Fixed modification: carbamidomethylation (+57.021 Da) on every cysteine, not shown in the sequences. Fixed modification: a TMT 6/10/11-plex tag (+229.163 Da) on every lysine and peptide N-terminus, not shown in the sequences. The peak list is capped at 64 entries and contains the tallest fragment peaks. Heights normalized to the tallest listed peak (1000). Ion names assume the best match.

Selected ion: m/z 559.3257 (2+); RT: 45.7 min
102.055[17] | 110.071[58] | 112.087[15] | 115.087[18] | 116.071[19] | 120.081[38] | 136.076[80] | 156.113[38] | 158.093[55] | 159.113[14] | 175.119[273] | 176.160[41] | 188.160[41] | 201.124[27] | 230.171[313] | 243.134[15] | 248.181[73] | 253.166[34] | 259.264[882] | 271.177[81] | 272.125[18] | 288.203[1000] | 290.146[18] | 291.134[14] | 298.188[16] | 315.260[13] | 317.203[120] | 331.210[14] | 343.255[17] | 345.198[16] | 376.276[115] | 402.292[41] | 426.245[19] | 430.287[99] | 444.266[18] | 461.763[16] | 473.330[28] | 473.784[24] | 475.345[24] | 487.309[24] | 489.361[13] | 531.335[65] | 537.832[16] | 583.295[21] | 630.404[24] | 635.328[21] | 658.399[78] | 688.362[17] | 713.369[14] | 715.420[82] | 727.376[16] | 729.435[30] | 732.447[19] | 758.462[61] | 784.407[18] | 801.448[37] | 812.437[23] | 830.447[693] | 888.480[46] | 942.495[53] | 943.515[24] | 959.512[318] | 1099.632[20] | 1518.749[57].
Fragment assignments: [(288.203, "y2"), (830.447, "b6"), (230.171, "whole tag"), (175.119, "y1"), (317.203, "b1"), (430.287, "b2"), (715.420, "b5"), (271.177, "y2-NH3"), (658.399, "b4"), (531.335, "a3"), (158.093, "y1-NH3"), (402.292, "a2"), (801.448, "y7"), (630.404, "a4"), (812.437, "b6-H2O"), (272.125, "int. VGD"), (102.055, "immonium E"), (688.362, "y6"), (112.087, "immonium R-NH3"), (243.134, "int. LE")]
Best hit: SLEVGDIR
How sure: confident, 99%
Not ruled out: none found
Modifications: only the fixed ones | Elemental formula: C45[13C]4H85N12[15N]O16 | Theoretical neutral mass: 1116.6342 Da | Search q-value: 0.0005 | Protein's organism: Bacillus subtilis | Neutral mass: 1116.637 Da

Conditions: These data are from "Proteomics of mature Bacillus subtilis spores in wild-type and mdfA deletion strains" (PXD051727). Organism of origin: Bacillus subtilis PY79. Sample conditions: strain: PY79; material: mature spores; extract: high pH reversed-phase peptide fraction; fraction: 2. Digest: trypsin. Instrument for these spectra: Orbitrap Fusion.